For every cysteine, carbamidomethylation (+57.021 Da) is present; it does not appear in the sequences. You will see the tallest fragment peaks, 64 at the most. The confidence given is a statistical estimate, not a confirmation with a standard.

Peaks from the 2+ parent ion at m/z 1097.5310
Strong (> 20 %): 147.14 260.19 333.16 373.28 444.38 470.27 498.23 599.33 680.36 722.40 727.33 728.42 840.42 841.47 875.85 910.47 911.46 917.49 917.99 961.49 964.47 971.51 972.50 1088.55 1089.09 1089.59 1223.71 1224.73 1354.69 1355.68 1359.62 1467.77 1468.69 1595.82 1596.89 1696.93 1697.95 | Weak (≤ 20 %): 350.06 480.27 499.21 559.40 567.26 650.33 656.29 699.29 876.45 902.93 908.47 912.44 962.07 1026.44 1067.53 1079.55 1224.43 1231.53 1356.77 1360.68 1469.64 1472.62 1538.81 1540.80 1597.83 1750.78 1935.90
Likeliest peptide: AAMSHTGALMGSDEIYDALLK [99%]
Mods: none; Calculated monoisotopic mass: 2193.0446 Da; Precursor mass error: +1.3 ppm; Bond coverage: 17 of 20; Source protein: 4-hydroxybutyrate--CoA ligase [ADP-forming] (Nmar_0206, A9A1Y1); Protein positions: 252-272; Organism: Nitrosopumilus maritimus; Precursor neutral mass: 2193.047 Da
Assignments: 147.14 -> y1, 260.19 -> y2, 333.16 -> a4, 373.28 -> y3, 444.38 -> y4, 470.27 -> a5, 480.27 -> b5-H2O, 498.23 -> b5, 499.21 -> b5 13C, 559.40 -> y5, 599.33 -> b6, 656.29 -> b7, 680.36 -> b14(2+), 699.29 -> a8, 722.40 -> y6, 727.33 -> b8, 728.42 -> b8 13C, 840.42 -> b9, 841.47 -> b9 13C, 908.47 -> y17-H2O(2+), 917.49 -> y17(2+), 964.47 -> y8, 971.51 -> b10, 972.50 -> b10 13C, 1026.44 -> y19(2+), 1079.55 -> y9, 1088.55 -> prec-H2O(2+), 1223.71 -> y11, 1354.69 -> y12, 1355.68 -> y12 13C, 1359.62 -> b14, 1360.68 -> b14 13C, 1467.77 -> y13, 1468.69 -> y13 13C, 1472.62 -> b15, 1538.81 -> y14, 1595.82 -> y15, 1596.89 -> y15 13C, 1696.93 -> y16, 1697.95 -> y16 13C, 1750.78 -> b17

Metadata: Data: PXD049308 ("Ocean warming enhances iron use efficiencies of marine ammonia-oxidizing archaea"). Source species: Nitrosopumilus maritimus SCM1. Recorded for this sample: strain: SCM1; material: whole cells; medium: trace metal clean medium with 1 mM ammonia. The digestion used trypsin. Measurements were performed with Orbitrap Fusion as the instrument. Low-resolution MS/MS; allow 0.5 m/z on fragment masses.